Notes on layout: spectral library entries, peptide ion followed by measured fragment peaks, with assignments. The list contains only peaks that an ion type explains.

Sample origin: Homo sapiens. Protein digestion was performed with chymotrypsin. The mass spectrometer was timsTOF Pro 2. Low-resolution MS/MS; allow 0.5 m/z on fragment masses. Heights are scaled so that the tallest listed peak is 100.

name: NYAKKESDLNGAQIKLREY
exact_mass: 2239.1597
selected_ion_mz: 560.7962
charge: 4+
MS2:
- 250.15;62 "a2"
- 467.25;36 "y3"
- 516.29;22 "b9-H2O++"
- 580.33;69 "y4"
- 581.33;22 "y4 isotope"
- 596.35;100 "y10++"
- 631.70;46 "y16+++"
- 652.89;47 "y11++"
- 655.38;99 "y17+++"
- 708.42;99 "y5"
- 710.39;37 "y12++ or b13++"
- 818.43;48 "y14++"
- 821.50;40 "y6"
- 949.54;24 "y7"
Match confidence: 0.99